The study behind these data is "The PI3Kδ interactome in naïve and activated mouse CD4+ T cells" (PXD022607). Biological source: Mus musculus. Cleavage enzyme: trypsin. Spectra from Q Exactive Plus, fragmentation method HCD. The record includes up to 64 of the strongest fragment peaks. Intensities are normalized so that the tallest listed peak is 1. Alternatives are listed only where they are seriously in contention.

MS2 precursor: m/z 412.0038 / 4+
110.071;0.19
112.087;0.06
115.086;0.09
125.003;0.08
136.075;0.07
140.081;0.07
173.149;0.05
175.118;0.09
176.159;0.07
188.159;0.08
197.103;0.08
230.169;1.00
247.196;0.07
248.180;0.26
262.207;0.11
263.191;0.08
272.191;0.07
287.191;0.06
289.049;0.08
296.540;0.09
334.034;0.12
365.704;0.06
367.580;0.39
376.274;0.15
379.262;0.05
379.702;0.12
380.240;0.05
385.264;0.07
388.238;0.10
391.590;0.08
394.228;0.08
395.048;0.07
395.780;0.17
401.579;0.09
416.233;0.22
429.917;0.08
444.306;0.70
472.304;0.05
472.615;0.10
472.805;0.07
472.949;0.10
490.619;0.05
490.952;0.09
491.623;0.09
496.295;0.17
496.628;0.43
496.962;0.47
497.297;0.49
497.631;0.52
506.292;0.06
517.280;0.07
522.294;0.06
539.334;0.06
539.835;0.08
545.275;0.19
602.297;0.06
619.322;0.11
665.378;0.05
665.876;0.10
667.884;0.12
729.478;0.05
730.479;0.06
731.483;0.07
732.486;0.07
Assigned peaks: y(1) +K[TMT6plex] = 376.274 | y(3)++ +GK[TMT6plex] = 395.780 | y(4)++ +P = 444.306 | y(4)+++ = 296.540 | y(6)+++ +GR = 367.580 | b(1) +[TMT6plex]-G = 287.191 | b(2) +E = 416.233 | b(3) +E = 545.275 | b(4) +G = 602.297 | b(5)++ +R = 379.702 | a(2) = 388.238 | a(3) = 517.280 | imm R-NH3 = 112.087 | intact tag = 230.169
Interpretation: [TMT6plex]-GEEGRPGK[TMT6plex]K[TMT6plex], probability 99%
Elemental formula: C63[13C]12H128N17[15N]3O20
Backbone bonds with an ion: 7 of 8
Source protein: Chromodomain-helicase-DNA-binding protein 4 (Chd4, Q6PDQ2)
Taxon: Mus musculus
Observed mass: 1643.986 Da